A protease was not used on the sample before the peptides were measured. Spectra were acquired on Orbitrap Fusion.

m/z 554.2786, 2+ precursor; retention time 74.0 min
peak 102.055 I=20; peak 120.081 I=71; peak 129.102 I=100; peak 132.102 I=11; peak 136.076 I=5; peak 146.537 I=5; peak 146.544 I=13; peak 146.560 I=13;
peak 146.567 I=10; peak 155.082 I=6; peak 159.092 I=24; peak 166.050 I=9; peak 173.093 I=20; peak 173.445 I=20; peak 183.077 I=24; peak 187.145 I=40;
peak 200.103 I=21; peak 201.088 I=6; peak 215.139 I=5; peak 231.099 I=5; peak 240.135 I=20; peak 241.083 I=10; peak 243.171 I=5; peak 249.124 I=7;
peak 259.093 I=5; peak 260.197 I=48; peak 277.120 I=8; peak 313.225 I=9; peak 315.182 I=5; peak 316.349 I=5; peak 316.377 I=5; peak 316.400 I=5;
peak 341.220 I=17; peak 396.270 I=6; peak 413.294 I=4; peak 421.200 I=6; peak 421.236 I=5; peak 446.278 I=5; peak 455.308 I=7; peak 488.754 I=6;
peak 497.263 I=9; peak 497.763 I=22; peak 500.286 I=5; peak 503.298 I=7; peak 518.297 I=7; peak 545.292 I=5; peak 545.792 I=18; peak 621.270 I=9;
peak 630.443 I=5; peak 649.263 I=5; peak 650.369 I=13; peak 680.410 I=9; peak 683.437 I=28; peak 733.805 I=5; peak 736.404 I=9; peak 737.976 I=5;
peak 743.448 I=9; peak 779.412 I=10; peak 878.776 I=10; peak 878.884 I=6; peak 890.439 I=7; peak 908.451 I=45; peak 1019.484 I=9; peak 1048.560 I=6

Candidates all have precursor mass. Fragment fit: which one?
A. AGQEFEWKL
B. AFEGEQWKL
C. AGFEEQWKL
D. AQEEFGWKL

D
Matched b and y ions: 3 for A, 3 for B, 3 for C and 8 for D.

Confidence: 0.99
Annotated peaks:
102.06: E immonium
120.08: F immonium
132.10: y1
159.09: W immonium
183.08: b2-NH3
200.10: b2
243.17: y2-NH3
260.20: y2
446.28: y3
503.30: y4
650.37: y5
779.41: y6
890.44: y7-H2O
908.45: y7
1019.48: y8-NH3